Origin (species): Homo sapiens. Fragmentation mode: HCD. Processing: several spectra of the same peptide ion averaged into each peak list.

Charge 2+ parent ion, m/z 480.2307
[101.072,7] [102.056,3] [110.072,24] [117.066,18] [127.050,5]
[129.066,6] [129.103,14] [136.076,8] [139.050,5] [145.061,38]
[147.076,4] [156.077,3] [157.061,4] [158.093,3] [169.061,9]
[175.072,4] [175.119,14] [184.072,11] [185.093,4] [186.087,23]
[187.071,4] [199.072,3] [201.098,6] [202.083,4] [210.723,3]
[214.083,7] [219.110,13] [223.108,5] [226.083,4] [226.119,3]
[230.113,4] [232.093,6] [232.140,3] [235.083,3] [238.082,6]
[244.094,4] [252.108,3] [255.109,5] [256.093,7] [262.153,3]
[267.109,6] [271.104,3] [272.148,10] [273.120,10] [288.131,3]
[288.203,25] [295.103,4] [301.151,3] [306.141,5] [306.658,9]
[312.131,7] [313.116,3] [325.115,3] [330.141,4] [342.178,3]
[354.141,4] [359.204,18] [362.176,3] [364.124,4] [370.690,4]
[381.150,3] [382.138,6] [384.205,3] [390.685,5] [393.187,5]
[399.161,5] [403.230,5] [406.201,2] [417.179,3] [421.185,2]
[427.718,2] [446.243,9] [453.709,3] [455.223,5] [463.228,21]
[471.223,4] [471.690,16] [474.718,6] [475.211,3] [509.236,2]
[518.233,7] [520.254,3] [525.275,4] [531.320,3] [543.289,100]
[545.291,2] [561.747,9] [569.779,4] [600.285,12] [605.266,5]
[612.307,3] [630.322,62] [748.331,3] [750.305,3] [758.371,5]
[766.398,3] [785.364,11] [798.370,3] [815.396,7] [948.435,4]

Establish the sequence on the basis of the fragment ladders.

The precursor sits at m/z 480.2307 with charge 2+, so the neutral mass is 958.447 Da.

y series, read from the C-terminus, beginning at water plus a proton (19.018):
y1 175.119: +156.101 = R
y2 262.153: +87.034 = S
y3 359.204: +97.051 = P
y4 446.243: +87.039 = S
y5 543.289: +97.046 = P
y6 630.322: +87.033 = S
y7 758.371: +128.049 = Q
y8 815.396: +57.025 = G
MH+ - last y ion: 144.06 = a gap that may be G + S (this step gives no order)

The b series is read from the N-terminus and starts from a proton (1.007):
b2 145.061: +144.054 = a gap that may be G + S (this step gives no order)
b3 202.083: +57.022 = G
b4 330.141: +128.058 = Q
b5 417.179: +87.038 = S

Partial sequence: (144.054 Da)GQSPSPSR.

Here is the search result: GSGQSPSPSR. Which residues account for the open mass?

- GS: calculated 144.053, observed 144.054
Peptide mass: 958.447 Da (calculated).

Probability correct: 99%
Annotation:
- 543.289: y5
- 630.322: y6
- 145.061: b2
- 186.087: int. GQ
- 117.066: a2
- 359.204: y3
- 175.119: y1
- 184.072: b3-H2O
- 272.148: y5²⁺
- 273.120: int. SGQ
- 446.243: y4
- 306.658: y6-H2O²⁺
- 101.072: imm Q
- 815.396: y8
- 312.131: b4-H2O
- 255.109: int. SGQ-H2O
- 399.161: b5-H2O
- 127.050: b2-H2O
- 758.371: y7
- 525.275: y5-H2O
- 202.083: b3
- 370.690: y7-H2O²⁺
- 185.093: int. SP
- 330.141: b4
- 471.223: prec-H2O²⁺
- 342.178: y3-NH3
- 612.307: y6-H2O
- 798.370: y8-NH3
- 417.179: b5
- 158.093: y1-NH3
- 262.153: y2
- 313.116: b4-NH3